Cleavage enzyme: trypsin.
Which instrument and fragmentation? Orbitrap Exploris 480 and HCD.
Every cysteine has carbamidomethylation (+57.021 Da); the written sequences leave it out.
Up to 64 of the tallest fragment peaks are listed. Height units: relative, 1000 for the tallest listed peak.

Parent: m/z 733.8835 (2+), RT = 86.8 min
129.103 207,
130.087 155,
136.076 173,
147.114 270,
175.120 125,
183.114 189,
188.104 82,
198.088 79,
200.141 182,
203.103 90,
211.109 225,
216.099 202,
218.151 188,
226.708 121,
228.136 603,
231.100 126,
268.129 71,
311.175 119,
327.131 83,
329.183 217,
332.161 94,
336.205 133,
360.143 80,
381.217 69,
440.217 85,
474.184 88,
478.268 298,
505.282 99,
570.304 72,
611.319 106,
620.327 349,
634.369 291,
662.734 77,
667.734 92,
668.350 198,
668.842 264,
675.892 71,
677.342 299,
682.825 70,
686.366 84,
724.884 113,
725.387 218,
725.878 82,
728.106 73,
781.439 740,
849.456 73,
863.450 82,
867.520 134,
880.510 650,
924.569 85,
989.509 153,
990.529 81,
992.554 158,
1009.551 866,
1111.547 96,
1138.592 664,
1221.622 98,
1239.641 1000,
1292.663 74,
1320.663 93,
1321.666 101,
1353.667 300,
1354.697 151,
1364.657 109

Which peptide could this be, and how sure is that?
- INTEEVFRPYAK [firm, 99%]

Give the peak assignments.
y1-H2O = 129.103, y1-NH3 = 130.087, imm Y = 136.076, y1 = 147.114, int(NT-CO) = 188.104, int(NT-H2O) = 198.088, a2 = 200.141, int(TE-CO) = 203.103, b2-NH3 = 211.109, int(NT) = 216.099, y2 = 218.151, b2 = 228.136, int(TE) = 231.100, b3-H2O = 311.175, b3 = 329.183, int(PYA) = 332.161, int(TEE) = 360.143, y3 = 381.217, b4-H2O = 440.217, int(NTEE) = 474.184, y4 = 478.268, y8++ = 505.282, y10-H2O++ = 611.319, y10++ = 620.327, y5 = 634.369, y11++ = 677.342, parent-H2O++ = 724.884, y6 = 781.439, y7 = 880.510, b8 = 989.509, y8 = 1009.551, y9 = 1138.592, y10-H2O = 1221.622, y10 = 1239.641, a11 = 1292.663, b11 = 1320.663, b11 isotope = 1321.666

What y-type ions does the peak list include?
y1, y2, y3, y4, y5, y6, y7, y8, y9, y10 and y11.